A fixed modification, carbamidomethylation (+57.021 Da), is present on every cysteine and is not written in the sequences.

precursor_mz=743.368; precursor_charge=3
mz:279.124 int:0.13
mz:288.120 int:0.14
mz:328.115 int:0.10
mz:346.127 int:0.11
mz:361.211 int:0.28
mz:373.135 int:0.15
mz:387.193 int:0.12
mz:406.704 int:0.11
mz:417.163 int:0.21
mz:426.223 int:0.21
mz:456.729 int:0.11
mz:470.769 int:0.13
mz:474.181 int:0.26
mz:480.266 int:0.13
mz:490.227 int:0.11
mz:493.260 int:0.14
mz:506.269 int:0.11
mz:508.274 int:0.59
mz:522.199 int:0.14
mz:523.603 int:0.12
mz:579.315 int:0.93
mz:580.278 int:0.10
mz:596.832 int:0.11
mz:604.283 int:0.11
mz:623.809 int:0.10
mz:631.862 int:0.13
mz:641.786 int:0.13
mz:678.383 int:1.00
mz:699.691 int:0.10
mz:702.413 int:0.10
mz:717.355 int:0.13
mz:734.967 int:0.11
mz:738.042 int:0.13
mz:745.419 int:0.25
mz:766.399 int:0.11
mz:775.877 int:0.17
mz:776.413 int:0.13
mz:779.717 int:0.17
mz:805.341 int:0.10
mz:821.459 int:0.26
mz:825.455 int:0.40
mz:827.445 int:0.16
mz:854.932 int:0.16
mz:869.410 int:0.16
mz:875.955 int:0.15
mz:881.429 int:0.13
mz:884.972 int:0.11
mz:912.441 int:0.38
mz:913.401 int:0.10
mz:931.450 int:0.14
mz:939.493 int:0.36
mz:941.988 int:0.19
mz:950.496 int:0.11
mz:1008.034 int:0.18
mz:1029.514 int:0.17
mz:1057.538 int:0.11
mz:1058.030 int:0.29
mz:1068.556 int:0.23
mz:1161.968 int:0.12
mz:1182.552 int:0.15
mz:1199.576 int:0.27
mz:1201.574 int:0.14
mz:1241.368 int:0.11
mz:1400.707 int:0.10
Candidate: ATDEQLK[Carbamyl]TVMENFVAFVDK
Confidence in the match: favoured
Runners-up: [Carbamyl]-ATDEQLKTVMENFVAFVDK, outside chance
These differ only in where the modification sits.
Neutral mass: 2227.082 Da
Labelled peaks, taking the likeliest candidate: 288.120 -> b3; 328.115 -> internal TDE-H2O; 346.127 -> internal TDE; 361.211 -> y3; 373.135 -> internal DEQ; 417.163 -> b4; 456.729 -> b8-H2O(2+); 474.181 -> internal TDEQ; 490.227 -> internal ENFV; 506.269 -> b9-H2O(2+); 508.274 -> y4; 579.315 -> y5; 678.383 -> y6; 825.455 -> y7; 912.441 -> b8-H2O; 939.493 -> y8; 1029.514 -> b9; 1068.556 -> y9; 1182.552 -> y10-NH3; 1199.576 -> y10

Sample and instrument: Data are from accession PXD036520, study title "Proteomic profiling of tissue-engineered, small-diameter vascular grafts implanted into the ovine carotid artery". The sample was prepared from Ovis aries. Proteomic profiling of biodegradable small-diameter tissue-engineered vascular grafts explanted from the sheep carotid artery after long-term implantation, to find molecular signatures of graft remodelling or failure. Grafts are compared with intact contralateral carotid arteries from the same animals. Proteins were proteolysed with trypsin. Acquired on timsTOF Pro.